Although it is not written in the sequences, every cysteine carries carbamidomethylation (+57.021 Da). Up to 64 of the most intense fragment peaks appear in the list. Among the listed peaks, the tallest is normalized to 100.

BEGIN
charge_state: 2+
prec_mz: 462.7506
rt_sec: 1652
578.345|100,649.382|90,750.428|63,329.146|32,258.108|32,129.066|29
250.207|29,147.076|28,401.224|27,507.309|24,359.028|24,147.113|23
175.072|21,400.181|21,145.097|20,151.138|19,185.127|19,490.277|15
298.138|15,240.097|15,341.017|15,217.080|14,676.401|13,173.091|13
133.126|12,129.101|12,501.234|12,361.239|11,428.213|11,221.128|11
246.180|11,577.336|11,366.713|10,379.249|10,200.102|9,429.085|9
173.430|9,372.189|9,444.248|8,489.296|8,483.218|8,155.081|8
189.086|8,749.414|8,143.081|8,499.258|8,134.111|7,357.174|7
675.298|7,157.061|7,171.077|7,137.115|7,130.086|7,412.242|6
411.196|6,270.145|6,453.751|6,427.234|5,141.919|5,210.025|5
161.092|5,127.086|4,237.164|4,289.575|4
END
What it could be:
* SSTAAQEVK(+4) 99%
Modifications: a SILAC label on K9 | Formula: C37H61[2H]4N11O16 | Share of listed intensity explained: 63% | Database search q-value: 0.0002 | Source protein: Protein RCC2 (RCC2, Q9P258) | Protein positions: 471-479 | Neutral mass: 923.487 Da | Order taken from the database: none
Peak annotations:
  133.13 y1-H2O
  134.11 y1-NH3
  143.08 internal AA
  145.10 internal TA-CO
  147.08 a2
  151.14 y1
  155.08 internal TA-H2O
  157.06 b2-H2O
  161.09 internal ST-CO
  171.08 internal ST-H2O
  173.09 internal TA
  175.07 b2
  189.09 internal ST
  200.10 internal AQ
  250.21 y2
  258.11 b3-H2O
  329.15 b4-H2O
  361.24 y3-H2O
  366.71 y7-H2O++
  372.19 internal TAAQ
  379.25 y3
  400.18 b5-H2O
  428.21 internal AQEV
  489.30 y4-H2O
  490.28 y4-NH3
  507.31 y4
  578.35 y5
  649.38 y6
  675.30 b7
  750.43 y7

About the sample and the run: organism=Homo sapiens. Experimental condition: strain: HEK293T; material: cells; extract: FLAG pull-down of PP7-tagged RNA. The peptides come from proteins digested with trypsin. Instrument and fragmentation method: Orbitrap Fusion, HCD.